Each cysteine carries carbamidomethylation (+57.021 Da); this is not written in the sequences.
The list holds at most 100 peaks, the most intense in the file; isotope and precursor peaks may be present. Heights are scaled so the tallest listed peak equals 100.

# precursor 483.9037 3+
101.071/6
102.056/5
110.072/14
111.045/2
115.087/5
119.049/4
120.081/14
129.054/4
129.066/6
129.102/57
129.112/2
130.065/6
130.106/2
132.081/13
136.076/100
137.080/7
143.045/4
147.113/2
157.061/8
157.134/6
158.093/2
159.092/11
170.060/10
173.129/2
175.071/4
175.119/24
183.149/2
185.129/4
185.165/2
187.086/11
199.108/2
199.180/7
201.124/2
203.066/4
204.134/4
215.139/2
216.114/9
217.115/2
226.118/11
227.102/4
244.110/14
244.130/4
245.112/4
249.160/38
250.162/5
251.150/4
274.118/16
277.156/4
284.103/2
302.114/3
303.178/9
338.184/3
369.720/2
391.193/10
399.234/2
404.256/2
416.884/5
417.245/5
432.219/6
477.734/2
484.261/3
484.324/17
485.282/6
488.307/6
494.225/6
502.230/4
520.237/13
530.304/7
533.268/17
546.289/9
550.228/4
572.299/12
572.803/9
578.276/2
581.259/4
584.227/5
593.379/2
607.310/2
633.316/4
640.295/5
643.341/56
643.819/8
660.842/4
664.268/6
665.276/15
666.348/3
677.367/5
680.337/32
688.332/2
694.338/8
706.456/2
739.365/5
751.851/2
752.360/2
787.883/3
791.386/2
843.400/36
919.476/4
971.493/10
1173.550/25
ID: YLSDKYFTEQR - near certain
Elemental formula: C66H96N16O21 | Matched intensity: 40% | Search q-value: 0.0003 | Protein's organism: Nematostella vectensis
Peak labels: 175.12 = y1 | 303.18 = y2 | 432.22 = y3 | 533.27 = y4 | 680.34 = y5 | 843.40 = y6 | 971.49 = y7 | 1173.55 = y9 | 643.82 = y10++ | 277.16 = b2 | 607.31 = b5 | 158.09 = y1-NH3 | 477.73 = y7-NH3++ | 578.28 = y9-H2O++ | 249.16 = a2 | 494.23 = int. SDKY | 101.07 = Q immonium | 102.06 = E immonium | 120.08 = F immonium | 129.11 = R immonium | 136.08 = Y immonium | 137.08 = Y immonium 13C | 250.16 = a2 13C

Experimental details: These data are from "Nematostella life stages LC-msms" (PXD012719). This sample is of Nematostella vectensis origin. Proteolytic enzyme: trypsin. Data were collected on Q Exactive. Peaks come from MaxQuant's processed lists, in which most multiply charged fragments are given as 1+.